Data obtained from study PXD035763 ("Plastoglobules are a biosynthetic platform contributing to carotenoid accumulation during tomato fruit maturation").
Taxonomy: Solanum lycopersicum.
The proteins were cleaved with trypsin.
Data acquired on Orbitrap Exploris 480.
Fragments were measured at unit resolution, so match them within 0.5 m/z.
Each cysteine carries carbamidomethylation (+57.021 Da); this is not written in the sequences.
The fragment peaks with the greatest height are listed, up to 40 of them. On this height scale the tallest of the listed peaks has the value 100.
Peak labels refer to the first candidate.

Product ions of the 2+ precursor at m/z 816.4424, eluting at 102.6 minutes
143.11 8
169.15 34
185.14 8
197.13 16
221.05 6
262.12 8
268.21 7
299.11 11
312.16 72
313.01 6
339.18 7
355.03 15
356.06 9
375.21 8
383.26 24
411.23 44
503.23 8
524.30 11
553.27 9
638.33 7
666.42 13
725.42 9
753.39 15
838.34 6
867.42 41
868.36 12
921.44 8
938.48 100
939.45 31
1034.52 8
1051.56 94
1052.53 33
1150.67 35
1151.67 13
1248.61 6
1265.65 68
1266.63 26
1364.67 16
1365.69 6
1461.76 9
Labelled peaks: 143.11 [a2], 262.12 [y2], 268.21 [b3], 339.18 [a4], 375.21 [y3], 503.23 [y4], 553.27 [a6], 666.42 [y5], 753.39 [y6], 867.42 [y7], 868.36 [y7 isotope], 921.44 [y8-NH3], 938.48 [y8], 939.45 [y8 isotope], 1034.52 [y9-NH3], 1051.56 [y9], 1052.53 [y9 isotope], 1150.67 [y10], 1151.67 [y10 isotope], 1248.61 [y11-NH3], 1265.65 [y11], 1266.63 [y11 isotope], 1364.67 [y12], 1365.69 [y12 isotope], 1461.76 [y13]
Putative peptide: GLPVDVIANSYQISR
Confidence: 99%
Modifications: none | Precursor error: +1.5 ppm | Intensity explained: 68% | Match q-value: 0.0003 | Protein's organism: Solanum lycopersicum | Neutral mass: 1630.870 Da | Residues whose order the peaks leave open: G1-L2, S14-R15